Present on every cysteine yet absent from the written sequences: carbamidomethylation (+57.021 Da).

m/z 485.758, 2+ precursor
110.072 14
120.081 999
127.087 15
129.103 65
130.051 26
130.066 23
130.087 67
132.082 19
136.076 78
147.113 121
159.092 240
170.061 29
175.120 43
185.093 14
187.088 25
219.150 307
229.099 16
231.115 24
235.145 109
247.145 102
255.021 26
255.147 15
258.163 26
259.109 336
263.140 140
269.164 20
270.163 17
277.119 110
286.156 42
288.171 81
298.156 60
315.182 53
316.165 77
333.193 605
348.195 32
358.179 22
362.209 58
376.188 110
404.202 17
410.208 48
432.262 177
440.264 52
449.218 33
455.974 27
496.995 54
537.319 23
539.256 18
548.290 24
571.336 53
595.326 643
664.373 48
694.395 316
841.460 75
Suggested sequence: [Acetyl]-SFVYVWK (confidence 0.99)
Molecular formula: C50H67N9O11; Calculated mass: 969.4960 Da; Explained intensity: 88%; Bond coverage: 6 of 6; Protein: Melanocyte protein PMEL (PMEL, P40967); Residues: 148-154; Protein's organism: Homo sapiens; Precursor neutral mass: 969.501 Da
Matched peaks: 120.08 is immonium F; 595.33 is y4; 333.19 is y2; 259.11 is b2-H2O; 694.40 is y5; 219.15 is int. FV-CO; 159.09 is immonium W; 432.26 is y3; 263.14 is int. VY; 147.11 is y1; 277.12 is b2; 376.19 is b3; 235.15 is int. VY-CO; 247.15 is int. FV; 136.08 is immonium Y; 316.17 is y2-NH3; 841.46 is y6; 130.09 is y1-NH3; 129.10 is y1-H2O; 362.21 is int. VYV; 315.18 is y2-H2O; 410.21 is int. FVY; 286.16 is int. VW; 449.22 is int. YVW; 348.20 is a3; 258.16 is int. VW-CO; 130.05 is b1; 548.29 is int. VYVW; 358.18 is b3-H2O; 539.26 is b4

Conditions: Derived from Homo sapiens. Protein cleavage by trypsin. Fragment ions were generated by HCD.